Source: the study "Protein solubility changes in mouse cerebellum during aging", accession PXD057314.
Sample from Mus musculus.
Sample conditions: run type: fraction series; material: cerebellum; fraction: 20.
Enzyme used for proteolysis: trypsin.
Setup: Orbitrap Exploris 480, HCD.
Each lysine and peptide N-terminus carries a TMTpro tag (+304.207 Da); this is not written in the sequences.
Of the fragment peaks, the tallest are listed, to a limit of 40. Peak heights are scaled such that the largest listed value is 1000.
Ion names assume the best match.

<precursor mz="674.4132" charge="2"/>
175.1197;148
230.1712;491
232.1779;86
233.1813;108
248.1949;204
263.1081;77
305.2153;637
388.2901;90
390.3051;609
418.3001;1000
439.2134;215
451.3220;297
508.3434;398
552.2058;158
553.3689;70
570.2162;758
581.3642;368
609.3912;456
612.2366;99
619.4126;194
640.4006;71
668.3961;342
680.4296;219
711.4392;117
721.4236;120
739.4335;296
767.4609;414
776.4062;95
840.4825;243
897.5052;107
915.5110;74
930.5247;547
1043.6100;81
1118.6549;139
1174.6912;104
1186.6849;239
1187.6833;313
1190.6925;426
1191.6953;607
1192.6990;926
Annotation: whole tag = 305.2153, a1+ = 390.3051, b1+ = 418.3001, y1+ = 451.3220, a2+ = 553.3689, b2+ = 581.3642, y3+ = 609.3912, a3+ = 640.4006, b3+ = 668.3961, y4+ = 680.4296, a4+ = 711.4392, b4-H2O+ = 721.4236, b4+ = 739.4335, y5+ = 767.4609, b6+ = 897.5052, y6+ = 930.5247
Proposed sequence: IYSASAK
Chance of being right: 98%
Alternatives: none found
PTMs: only the fixed ones | Precursor mass error: +4.7 ppm | Share of listed intensity explained: 47% | Cleavages seen: 5 of 6 | Species: Mus musculus | Stretches of unproven order: S5-A6